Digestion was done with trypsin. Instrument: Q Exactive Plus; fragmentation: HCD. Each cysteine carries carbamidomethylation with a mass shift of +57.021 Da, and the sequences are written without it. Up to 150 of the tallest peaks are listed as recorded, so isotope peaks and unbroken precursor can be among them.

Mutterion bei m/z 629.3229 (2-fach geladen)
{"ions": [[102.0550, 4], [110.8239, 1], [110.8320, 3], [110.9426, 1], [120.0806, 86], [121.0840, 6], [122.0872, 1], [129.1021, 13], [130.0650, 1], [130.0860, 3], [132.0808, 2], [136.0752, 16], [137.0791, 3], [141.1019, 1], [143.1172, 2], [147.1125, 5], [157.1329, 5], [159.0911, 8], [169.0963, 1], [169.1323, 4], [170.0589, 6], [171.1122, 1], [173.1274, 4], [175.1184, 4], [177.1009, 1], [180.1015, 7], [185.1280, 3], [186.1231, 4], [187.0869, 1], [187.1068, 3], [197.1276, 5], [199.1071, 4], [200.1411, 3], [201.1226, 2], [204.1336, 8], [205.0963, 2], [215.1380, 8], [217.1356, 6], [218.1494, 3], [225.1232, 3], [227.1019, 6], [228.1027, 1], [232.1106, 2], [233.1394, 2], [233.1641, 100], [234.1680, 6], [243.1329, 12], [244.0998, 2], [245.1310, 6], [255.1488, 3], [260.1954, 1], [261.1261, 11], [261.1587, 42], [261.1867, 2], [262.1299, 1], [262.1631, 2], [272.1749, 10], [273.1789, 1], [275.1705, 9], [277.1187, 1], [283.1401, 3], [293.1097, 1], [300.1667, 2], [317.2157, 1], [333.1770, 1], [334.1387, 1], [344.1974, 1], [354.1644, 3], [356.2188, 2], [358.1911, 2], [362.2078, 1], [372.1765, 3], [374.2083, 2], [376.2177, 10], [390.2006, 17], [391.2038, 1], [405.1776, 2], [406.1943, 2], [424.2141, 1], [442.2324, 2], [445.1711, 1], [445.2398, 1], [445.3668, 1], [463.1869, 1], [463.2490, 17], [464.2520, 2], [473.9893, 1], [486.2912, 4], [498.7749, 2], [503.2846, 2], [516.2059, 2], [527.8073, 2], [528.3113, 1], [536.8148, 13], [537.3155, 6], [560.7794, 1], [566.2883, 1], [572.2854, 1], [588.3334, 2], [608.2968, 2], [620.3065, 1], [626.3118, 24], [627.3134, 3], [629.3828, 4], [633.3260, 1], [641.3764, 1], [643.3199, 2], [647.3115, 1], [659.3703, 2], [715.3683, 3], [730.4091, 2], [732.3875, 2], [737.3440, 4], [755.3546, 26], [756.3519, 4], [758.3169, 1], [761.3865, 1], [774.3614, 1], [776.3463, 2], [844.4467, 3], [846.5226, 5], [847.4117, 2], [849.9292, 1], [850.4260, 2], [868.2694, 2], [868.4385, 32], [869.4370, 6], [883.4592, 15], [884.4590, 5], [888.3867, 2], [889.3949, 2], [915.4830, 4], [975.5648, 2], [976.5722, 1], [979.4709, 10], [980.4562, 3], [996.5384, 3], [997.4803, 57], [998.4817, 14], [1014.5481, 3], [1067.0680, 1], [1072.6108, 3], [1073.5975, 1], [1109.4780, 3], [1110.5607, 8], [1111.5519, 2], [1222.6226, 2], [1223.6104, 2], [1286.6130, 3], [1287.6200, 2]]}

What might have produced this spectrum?
1) FLELEYSTAGK: 0.99

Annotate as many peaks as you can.
mz,ion
102.0550,imm E
120.0806,imm F
121.0840,imm F M+1
122.0872,imm F M+2
129.1021,y1-H2O
130.0860,y1-NH3
136.0752,imm Y
137.0791,imm Y M+1
147.1125,y1
186.1231,y2-H2O
187.1068,y2-NH3
204.1336,y2
215.1380,int(LE-CO)
225.1232,int(LE-H2O)
233.1641,a2
234.1680,a2 M+1
243.1329,int(LE)
261.1587,b2
262.1631,b2 M+1
275.1705,y3
293.1097,int(EY)
354.1644,int(ELE-H2O)
356.2188,int(LEL)
362.2078,a3
372.1765,int(ELE)
376.2177,y4
390.2006,b3
391.2038,b3 M+1
406.1943,int(LEY)
445.2398,y5-H2O
463.2490,y5
464.2520,y5 M+1
503.2846,b4
608.2968,y6-H2O
626.3118,y6
627.3134,y6 M+1
737.3440,y7-H2O
755.3546,y7
756.3519,y7 M+1
850.4260,y8-H2O
868.4385,y8
869.4370,y8 M+1
979.4709,y9-H2O
980.4562,y9-NH3
997.4803,y9
998.4817,y9 M+1
1110.5607,y10

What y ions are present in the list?
y1, y2, y3, y4, y5, y6, y7, y8, y9 and y10.

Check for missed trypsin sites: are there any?
None present.